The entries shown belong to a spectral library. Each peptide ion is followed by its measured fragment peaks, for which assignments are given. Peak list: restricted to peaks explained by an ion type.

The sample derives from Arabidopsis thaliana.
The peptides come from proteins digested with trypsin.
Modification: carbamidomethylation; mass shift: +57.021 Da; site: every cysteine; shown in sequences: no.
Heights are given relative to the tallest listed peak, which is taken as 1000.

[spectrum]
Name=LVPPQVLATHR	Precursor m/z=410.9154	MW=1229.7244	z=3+
|| M/Z || Height || assignment ||
|| 157.108 || 302 || y(1)-H2O ||
|| 175.118 || 597 || y(1) ||
|| 185.164 || 1000 || a(2) ||
|| 207.112 || 245 || y(3)²⁺ ||
|| 213.159 || 204 || b(2) ||
|| 312.179 || 111 || y(2) ||
|| 323.171 || 182 || int(PPQ) ||
|| 325.187 || 195 || int(PQV) ||
|| 340.197 || 181 || y(6)-NH3²⁺ ||
|| 403.736 || 120 || y(7)-H2O²⁺ ||
|| 404.227 || 84 || y(7)-NH3²⁺ ||
|| 413.227 || 368 || y(3) ||
|| 422.239 || 381 || int(VPPQ) ||
|| 461.267 || 729 || y(8)²⁺ ||
|| 466.252 || 85 || y(4)-H2O ||
|| 484.263 || 474 || y(4) ||
|| 509.792 || 990 || y(9)²⁺ ||
|| 535.327 || 130 || b(5) ||
|| 597.346 || 449 || y(5) ||
|| 696.412 || 400 || y(6) ||
|| 824.471 || 300 || y(7) ||
|| 921.524 || 275 || y(8) ||
How sure: 0.99

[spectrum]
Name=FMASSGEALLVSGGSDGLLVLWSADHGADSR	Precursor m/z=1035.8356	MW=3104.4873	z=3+
|| M/Z || Height || assignment ||
|| 159.091 || 66 || imm W ||
|| 175.118 || 106 || y(1) ||
|| 227.175 || 62 || int(LL) ||
|| 251.121 || 516 || a(2) ||
|| 258.108 || 113 || int(GEA) ||
|| 262.151 || 700 || y(2) ||
|| 279.116 || 348 || b(2) ||
|| 298.212 || 66 || int(ALL) ||
|| 345.140 || 88 || int(SGEA) ||
|| 350.153 || 142 || b(3) ||
|| 505.237 || 265 || y(5) ||
|| 642.296 || 898 || y(6) ||
|| 710.287 || 82 || b(7) ||
|| 757.326 || 167 || y(7) ||
|| 781.320 || 83 || b(8) ||
|| 798.908 || 117 || y(15)²⁺ ||
|| 828.358 || 196 || y(8) ||
|| 894.403 || 152 || b(9) ||
|| 915.392 || 674 || y(9) ||
|| 956.960 || 144 || y(19)²⁺ ||
|| 1000.477 || 406 || y(20)²⁺ ||
|| 1007.484 || 97 || b(10) ||
|| 1050.010 || 221 || y(21)²⁺ ||
|| 1101.468 || 928 || y(10) ||
|| 1106.549 || 339 || b(11) ||
|| 1163.092 || 132 || y(23)²⁺ ||
|| 1198.608 || 139 || y(24)²⁺ ||
|| 1214.552 || 1000 || y(11) ||
|| 1291.637 || 69 || y(26)²⁺ ||
|| 1313.619 || 437 || y(12) ||
|| 1378.676 || 67 || y(28)²⁺ ||
|| 1414.199 || 76 || y(29)²⁺ ||
|| 1426.701 || 280 || y(13) ||
|| 1596.799 || 155 || y(15) ||
|| 1999.928 || 72 || y(20) ||
How sure: 0.99

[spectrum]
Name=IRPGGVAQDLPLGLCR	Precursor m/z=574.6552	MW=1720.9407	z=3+
|| M/Z || Height || assignment ||
|| 175.118 || 43 || y(1) ||
|| 183.148 || 63 || int(LP-CO) ||
|| 200.102 || 38 || int(AQ) ||
|| 211.143 || 45 || int(LP) ||
|| 244.092 || 44 || int(QD) ||
|| 253.165 || 72 || b(2)-NH3 ||
|| 268.165 || 18 || int(PLG) ||
|| 270.192 || 84 || b(2) ||
|| 315.129 || 32 || int(AQD) ||
|| 318.122 || 21 || y(2)-NH3 ||
|| 326.199 || 32 || b(7)²⁺ ||
|| 335.149 || 22 || y(2) ||
|| 358.199 || 325 || y(6)²⁺ ||
|| 390.229 || 46 || b(8)²⁺ ||
|| 414.741 || 23 || y(7)²⁺ ||
|| 439.230 || 36 || b(9)-NH3²⁺ ||
|| 447.742 || 182 || b(9)²⁺ ||
|| 481.288 || 31 || b(5) ||
|| 504.284 || 71 || b(10)²⁺ ||
|| 505.254 || 261 || y(4) ||
|| 552.360 || 35 || a(6) ||
|| 552.811 || 42 || b(11)²⁺ ||
|| 580.355 || 147 || b(6) ||
|| 618.338 || 156 || y(5) ||
|| 651.392 || 145 || b(7) ||
|| 698.362 || 39 || y(6)-NH3 ||
|| 715.390 || 1000 || y(6) ||
|| 779.449 || 39 || b(8) ||
|| 828.475 || 69 || y(7) ||
|| 877.453 || 22 || b(9)-NH3 ||
|| 894.477 || 604 || b(9) ||
|| 943.501 || 91 || y(8) ||
|| 979.567 || 19 || a(10) ||
|| 1007.561 || 168 || b(10) ||
How sure: 0.99